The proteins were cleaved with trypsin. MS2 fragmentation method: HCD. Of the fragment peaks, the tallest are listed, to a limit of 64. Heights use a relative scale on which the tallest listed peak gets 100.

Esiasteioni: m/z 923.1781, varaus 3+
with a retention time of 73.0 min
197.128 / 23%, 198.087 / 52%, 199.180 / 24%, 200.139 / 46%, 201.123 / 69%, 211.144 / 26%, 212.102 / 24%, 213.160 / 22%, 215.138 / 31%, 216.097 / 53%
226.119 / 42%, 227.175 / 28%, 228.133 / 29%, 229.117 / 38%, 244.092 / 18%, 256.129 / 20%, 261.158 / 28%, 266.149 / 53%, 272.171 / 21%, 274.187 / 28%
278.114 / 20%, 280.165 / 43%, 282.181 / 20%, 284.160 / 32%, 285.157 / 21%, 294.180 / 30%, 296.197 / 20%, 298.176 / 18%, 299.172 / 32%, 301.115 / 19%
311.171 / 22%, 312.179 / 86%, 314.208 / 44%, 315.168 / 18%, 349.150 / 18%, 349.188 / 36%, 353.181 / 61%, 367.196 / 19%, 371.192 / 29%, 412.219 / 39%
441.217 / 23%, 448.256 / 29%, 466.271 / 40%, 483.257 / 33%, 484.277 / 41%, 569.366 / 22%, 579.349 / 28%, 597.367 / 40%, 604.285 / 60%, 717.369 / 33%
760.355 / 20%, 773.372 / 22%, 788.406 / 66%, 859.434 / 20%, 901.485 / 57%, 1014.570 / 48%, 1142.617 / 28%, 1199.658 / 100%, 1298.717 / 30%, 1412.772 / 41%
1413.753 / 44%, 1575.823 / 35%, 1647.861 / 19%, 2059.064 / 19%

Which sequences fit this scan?
PSVSLLLPSLNAYNVGQLLAIYEHR (firm)

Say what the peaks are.
1199.658 y10+, 312.179 y2+, 201.123 int SL, 788.406 y6+, 353.181 b4-H2O+, 604.285 y4+, 901.485 y7+, 266.149 b3-H2O+, 1014.570 y8+, 200.139 int LN-CO, 314.208 int SLL, 280.165 int LPS-H2O, 484.277 b5+, 1412.772 y12+, 466.271 b5-H2O+, 597.367 b6+, 412.219 int PSLN, 1575.823 y13+, 717.369 y5+, 483.257 int PSLNA, 284.160 b3+, 299.172 int LNA, 1298.717 y11+, 228.133 int LN, 371.192 b4+, 227.175 int LL, 1142.617 y9+, 579.349 b6-H2O+, 211.144 int LP, 199.180 int LL-CO, 441.217 y3+, 569.366 a6+, 285.157 int VGQ, 278.114 int YN, 296.197 int SLL-H2O, 298.176 int LPS, 349.150 int NAY, 315.168 int SLN

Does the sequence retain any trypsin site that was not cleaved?
Zero missed sites.